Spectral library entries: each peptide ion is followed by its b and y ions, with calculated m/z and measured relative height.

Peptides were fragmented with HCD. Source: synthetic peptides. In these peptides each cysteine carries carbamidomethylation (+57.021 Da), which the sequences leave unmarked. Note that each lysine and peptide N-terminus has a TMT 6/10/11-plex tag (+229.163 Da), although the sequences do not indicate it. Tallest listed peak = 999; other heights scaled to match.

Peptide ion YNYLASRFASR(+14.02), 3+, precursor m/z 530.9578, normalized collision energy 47
507.276:999 b(2)
189.135:829 y(1)
393.234:430 b(1)
670.340:290 b(3)
494.272:230 y(4)
347.204:180 y(3)
276.167:100 y(2)
783.424:60 b(4)
599.820:40 y(10)^2
325.690:30 y(5)^2
369.206:30 y(6)^2
404.725:30 y(7)^2
461.267:30 y(8)^2
542.799:30 y(9)^2
549.301:30 b(7)^2
854.461:30 b(5)
941.493:10 b(6)

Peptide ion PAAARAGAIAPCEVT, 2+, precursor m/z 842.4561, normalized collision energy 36
733.393:999 b(13)^2
540.334:370 b(4)
1079.652:360 b(10)
668.872:280 b(12)^2
782.927:190 b(14)^2
504.811:180 b(9)^2
605.260:180 y(5)
1008.615:180 b(9)
398.260:120 b(2)
448.269:100 b(8)^2
469.297:100 b(3)
588.856:90 b(11)^2
219.134:70 y(2)
895.531:70 b(8)
1465.778:50 b(13)
120.066:40 y(1)
676.297:30 y(6)
696.435:30 b(5)
824.494:30 b(7)
1357.689:30 y(14)
412.751:20 b(7)^2
508.207:20 y(4)
1215.615:20 y(12)
1286.652:20 y(13)
327.223:10 b(1)

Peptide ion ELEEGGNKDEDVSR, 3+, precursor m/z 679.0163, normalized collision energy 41
361.219:999 y(3)
837.915:799 b(11)^2
605.289:609 y(5)
359.213:539 b(1)
175.119:480 y(1)
601.339:450 b(3)
715.880:390 b(9)^2
472.297:320 b(2)
730.382:250 b(4)
838.918:220 y(13)^2
930.965:220 b(13)^2
476.246:210 y(4)
653.333:200 y(10)^2
720.316:150 y(6)
262.151:110 y(2)
717.855:110 y(11)^2
844.425:110 b(6)
780.401:100 b(10)^2
958.468:100 b(7)
782.376:90 y(12)^2
787.404:90 b(5)
658.367:60 b(8)^2
887.449:50 b(12)^2
1305.660:50 y(10)
1434.702:40 y(11)
539.291:30 y(7)^2
596.312:30 y(8)^2
624.823:30 y(9)^2
1077.574:20 y(7)
1248.638:20 y(9)
1563.745:20 y(12)

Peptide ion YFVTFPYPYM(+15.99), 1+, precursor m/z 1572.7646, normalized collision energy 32
740.418:999 b(4)
887.486:849 b(5)
639.370:569 b(3)
540.302:440 b(2)
426.169:420 y(3)
1147.603:300 b(7)
393.234:210 b(1)
686.285:150 y(5)
984.539:90 b(6)
329.117:50 y(2)
589.233:50 y(4)
833.354:50 y(6)
166.053:30 y(1)
1407.719:30 b(9)

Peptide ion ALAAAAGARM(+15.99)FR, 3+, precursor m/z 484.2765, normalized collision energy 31
556.366:999 b(4)
627.403:739 b(5)
485.328:599 b(3)
175.119:340 y(1)
491.803:230 b(9)^2
414.291:190 b(2)
301.207:170 b(1)
698.440:130 b(6)
565.321:120 b(10)^2
575.811:120 y(11)^2
322.187:110 y(2)
638.855:110 b(11)^2
696.361:80 y(5)
348.684:70 y(5)^2
755.461:60 b(7)
826.498:50 b(8)
377.195:40 y(6)^2

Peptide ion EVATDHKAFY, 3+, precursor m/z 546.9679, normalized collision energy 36
745.393:999 b(5)
441.730:450 b(6)^2
529.318:180 b(3)
458.281:140 b(2)
757.445:140 y(4)
630.366:100 b(4)
620.359:90 b(7)^2
359.213:80 b(1)
447.755:40 y(5)^2
655.877:40 b(8)^2
182.081:30 y(1)
329.150:30 y(2)
894.503:30 y(5)
882.452:20 b(6)
1009.530:10 y(6)

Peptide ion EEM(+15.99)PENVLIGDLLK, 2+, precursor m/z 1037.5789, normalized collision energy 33
602.444:999 y(3)
376.276:949 y(1)
488.255:709 b(2)
774.492:679 y(5)
635.291:480 b(3)
359.213:380 b(1)
1000.660:330 y(7)
489.360:320 y(2)
887.576:300 y(6)
1439.867:230 y(11)
1074.497:140 b(7)
1187.582:110 b(8)
717.471:100 y(4)
975.429:100 b(6)
1213.772:90 y(9)
1300.666:80 b(9)
1472.714:80 b(11)
861.386:70 b(5)
1099.729:70 y(8)
720.437:30 y(11)^2
1586.902:20 y(12)
732.344:10 b(4)
1342.814:10 y(10)
1585.798:10 b(12)
1698.882:10 b(13)

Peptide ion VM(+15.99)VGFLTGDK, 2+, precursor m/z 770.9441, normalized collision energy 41
376.276:999 y(1)
329.239:659 b(1)
649.372:519 y(4)
548.324:509 y(3)
966.546:500 y(7)
762.456:320 y(5)
476.274:250 b(2)
1065.614:220 y(8)
909.524:180 y(6)
491.303:120 y(2)
632.364:120 b(4)
779.432:100 b(5)
575.342:50 b(3)
892.516:50 b(6)
1165.612:40 b(9)
993.564:30 b(7)
1212.650:20 y(9)

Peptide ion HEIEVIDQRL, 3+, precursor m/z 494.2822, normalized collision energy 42
496.272:999 b(2)
416.262:909 y(3)
367.229:789 b(1)
531.289:320 y(4)
738.398:250 b(4)
248.639:210 b(2)^2
609.356:210 b(3)
644.373:180 y(5)
369.703:100 b(4)^2
743.441:100 y(6)
184.118:90 b(1)^2
305.182:90 b(3)^2
872.484:70 y(7)
288.203:50 y(2)
132.102:30 y(1)
837.467:20 b(5)

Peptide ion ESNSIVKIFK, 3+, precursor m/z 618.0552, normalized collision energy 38
608.869:999 b(7)^2
523.344:759 y(2)
376.276:549 y(1)
636.428:539 y(3)
747.476:519 y(9)^2
359.213:470 b(1)
665.411:420 b(8)^2
647.320:370 b(4)
546.881:350 y(5)^2
497.347:320 y(4)^2
760.404:310 b(5)
859.472:210 b(6)
738.945:200 b(9)^2
560.288:190 b(3)
646.939:190 y(7)^2
603.423:170 y(6)^2
446.245:140 b(2)
993.686:140 y(4)
703.960:110 y(8)^2
1092.755:90 y(5)
1216.730:20 b(7)

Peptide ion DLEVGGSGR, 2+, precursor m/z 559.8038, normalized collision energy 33
587.324:999 b(3)
345.197:739 b(1)
774.410:719 y(8)
532.284:709 y(6)
686.392:430 b(4)
175.119:360 y(1)
800.435:290 b(6)
433.215:240 y(5)
458.281:230 b(2)
743.414:220 b(5)
661.326:210 y(7)
944.489:200 b(8)
887.467:190 b(7)
376.194:80 y(4)
232.140:70 y(2)
319.172:30 y(3)

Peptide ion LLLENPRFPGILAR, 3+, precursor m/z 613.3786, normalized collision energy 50
175.119:999 y(1)
456.338:999 b(2)
343.254:969 b(1)
626.398:509 y(6)
569.422:470 b(3)
698.465:380 b(4)
812.508:230 b(5)
773.467:200 y(7)
529.346:180 y(5)
387.237:130 y(7)^2
533.335:130 b(7)^2
246.156:110 y(2)
359.240:90 y(3)
683.906:70 b(10)^2
472.324:50 y(4)
909.561:40 b(6)
313.703:30 y(6)^2
513.814:30 y(9)^2
570.835:20 y(10)^2
606.869:20 b(8)^2
655.395:20 b(9)^2
1366.804:20 b(10)
1479.889:10 b(11)